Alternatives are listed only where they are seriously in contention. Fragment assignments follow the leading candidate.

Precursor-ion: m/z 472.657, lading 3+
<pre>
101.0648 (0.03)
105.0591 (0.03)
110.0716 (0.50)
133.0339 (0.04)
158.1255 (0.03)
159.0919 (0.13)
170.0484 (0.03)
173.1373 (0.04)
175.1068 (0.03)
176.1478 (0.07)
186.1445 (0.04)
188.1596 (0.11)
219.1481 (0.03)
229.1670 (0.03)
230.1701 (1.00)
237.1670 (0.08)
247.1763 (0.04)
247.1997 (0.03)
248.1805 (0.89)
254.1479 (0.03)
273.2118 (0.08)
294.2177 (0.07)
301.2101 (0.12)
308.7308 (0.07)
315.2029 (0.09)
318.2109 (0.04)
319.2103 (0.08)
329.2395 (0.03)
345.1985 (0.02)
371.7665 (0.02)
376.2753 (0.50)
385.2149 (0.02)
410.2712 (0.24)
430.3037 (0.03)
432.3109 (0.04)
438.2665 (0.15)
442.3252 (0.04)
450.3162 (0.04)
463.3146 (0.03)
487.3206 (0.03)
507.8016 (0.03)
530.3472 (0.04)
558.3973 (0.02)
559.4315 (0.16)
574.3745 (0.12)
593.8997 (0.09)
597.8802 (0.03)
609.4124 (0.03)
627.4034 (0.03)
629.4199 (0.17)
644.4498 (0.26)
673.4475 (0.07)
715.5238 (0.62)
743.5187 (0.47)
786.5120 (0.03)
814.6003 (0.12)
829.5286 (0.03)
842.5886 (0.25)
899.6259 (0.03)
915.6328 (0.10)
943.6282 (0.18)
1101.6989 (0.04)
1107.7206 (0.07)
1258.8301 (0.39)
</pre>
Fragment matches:
mz,ion
230.1701,whole tag
237.1670,y2 2+
294.2177,b1 2+
376.2753,y1
463.3146,b5-H2O 2+
559.4315,a1
574.3745,y3
644.4498,b2
673.4475,y4
715.5238,a3
743.5187,b3
829.5286,y6
842.5886,b4
915.6328,a5
943.6282,b5
Peptide matches:
1) (+229.16)-K(+229.16)GVVTPK(+229.16): high
Elemental formula: C57[13C]12H121N12[15N]3O15 | Theoretical neutral mass: 1414.9480 Da | Backbone bonds with an ion: 6 of 6 | From protein: Ubiquitin carboxyl-terminal hydrolase 16 (USP16, Q9Y5T5) | Position in protein: 273-279 | Neutral mass: 1414.949 Da | Order not shown by the fragments: none

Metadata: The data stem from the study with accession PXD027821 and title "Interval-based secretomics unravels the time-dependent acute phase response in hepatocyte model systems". The origin of the sample is Homo sapiens. Experimental condition: material: secretome (cell culture supernatant). Peptides were generated by digestion with trypsin. Acquisition instrument: Q Exactive.